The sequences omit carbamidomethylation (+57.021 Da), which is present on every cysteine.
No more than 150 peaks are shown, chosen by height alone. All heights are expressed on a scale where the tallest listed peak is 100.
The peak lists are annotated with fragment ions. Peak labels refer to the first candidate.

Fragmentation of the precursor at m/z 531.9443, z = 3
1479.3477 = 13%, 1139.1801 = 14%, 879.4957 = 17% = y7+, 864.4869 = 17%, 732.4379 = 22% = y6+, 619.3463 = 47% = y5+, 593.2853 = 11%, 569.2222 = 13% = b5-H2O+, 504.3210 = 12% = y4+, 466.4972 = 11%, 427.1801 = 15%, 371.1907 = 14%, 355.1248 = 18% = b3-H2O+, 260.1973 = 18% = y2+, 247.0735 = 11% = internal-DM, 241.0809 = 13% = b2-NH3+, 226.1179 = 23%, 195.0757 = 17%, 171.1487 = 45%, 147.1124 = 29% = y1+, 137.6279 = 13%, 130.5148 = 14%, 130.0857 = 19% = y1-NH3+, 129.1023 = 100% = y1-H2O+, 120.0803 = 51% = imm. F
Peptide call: QEDVDKFLDMIIK
Probability: 0.99
Next best: none
Calculated mass: 1592.8120 Da | Share of listed intensity explained: 64% | Backbone bonds with an ion: 6 of 12 | Protein match: Cell cycle protein GpsB (gpsB, P0CI74) | Residues: 27-39 | Taxon: Bacillus subtilis | Observed mass: 1592.811 Da | Stretches of unproven order: Q1-K6, M10-I11

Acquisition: The study covers Escherichia coli and Bacillus subtilis subsp. subtilis 6051-HGW. Benchmark for protein-based stable isotope probing: Escherichia coli and Bacillus subtilis pure cultures were grown to saturation labeling with glucose in which 0 to 10% was replaced by single-carbon labeled 13C2 glucose (eight levels, triplicate cultures). Proteomes were measured to test algorithms estimating 13C content of peptides. Conditions of this sample: strain: ATCC 6051; material: cells; medium: Bacillus minimal medium with glucose; treatment: glucose-2-13C labeling; dose: 0% 13C2 glucose (natural abundance). Digestion of the proteins employed trypsin. Mass spectrometer: Q Exactive Plus. Fragmentation method: HCD.